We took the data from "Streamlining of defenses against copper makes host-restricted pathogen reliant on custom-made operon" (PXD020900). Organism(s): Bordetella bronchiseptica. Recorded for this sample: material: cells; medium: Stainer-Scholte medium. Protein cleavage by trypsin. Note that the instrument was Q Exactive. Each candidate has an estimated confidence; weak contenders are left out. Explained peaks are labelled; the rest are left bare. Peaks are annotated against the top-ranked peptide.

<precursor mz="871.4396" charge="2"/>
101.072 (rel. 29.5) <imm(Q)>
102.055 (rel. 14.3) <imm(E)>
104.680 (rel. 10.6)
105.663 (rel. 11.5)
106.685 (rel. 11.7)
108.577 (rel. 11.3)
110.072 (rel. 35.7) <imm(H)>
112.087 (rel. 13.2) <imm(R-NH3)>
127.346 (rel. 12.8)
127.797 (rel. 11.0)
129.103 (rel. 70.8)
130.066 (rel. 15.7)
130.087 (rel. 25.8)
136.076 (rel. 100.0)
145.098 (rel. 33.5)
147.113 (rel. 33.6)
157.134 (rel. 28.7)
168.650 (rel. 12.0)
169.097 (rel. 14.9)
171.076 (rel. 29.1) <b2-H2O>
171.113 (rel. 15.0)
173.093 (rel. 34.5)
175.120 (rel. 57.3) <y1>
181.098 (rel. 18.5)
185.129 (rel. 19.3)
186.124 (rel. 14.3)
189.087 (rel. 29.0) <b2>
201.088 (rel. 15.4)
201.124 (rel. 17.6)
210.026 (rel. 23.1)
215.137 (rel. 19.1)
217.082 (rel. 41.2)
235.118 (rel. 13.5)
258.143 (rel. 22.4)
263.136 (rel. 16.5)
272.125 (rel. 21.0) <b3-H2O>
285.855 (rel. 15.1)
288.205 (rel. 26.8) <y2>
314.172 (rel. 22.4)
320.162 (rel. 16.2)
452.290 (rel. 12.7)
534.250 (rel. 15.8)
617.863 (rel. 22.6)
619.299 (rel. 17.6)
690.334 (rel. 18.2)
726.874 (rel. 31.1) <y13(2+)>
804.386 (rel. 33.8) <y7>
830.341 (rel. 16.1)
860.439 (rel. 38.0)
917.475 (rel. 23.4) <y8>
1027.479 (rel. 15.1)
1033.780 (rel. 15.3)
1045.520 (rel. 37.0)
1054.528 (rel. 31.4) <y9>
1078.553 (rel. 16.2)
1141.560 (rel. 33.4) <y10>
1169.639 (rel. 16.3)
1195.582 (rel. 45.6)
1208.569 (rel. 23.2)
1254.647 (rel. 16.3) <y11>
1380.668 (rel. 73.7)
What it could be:
1. STTPTLSHLDESGQIR [0.99]
Modified residues: none; Elemental formula: C72H120N22O28; Calculated mass: 1740.8642 Da; Bonds covered: 9 of 15; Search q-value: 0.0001; Neutral mass: 1740.865 Da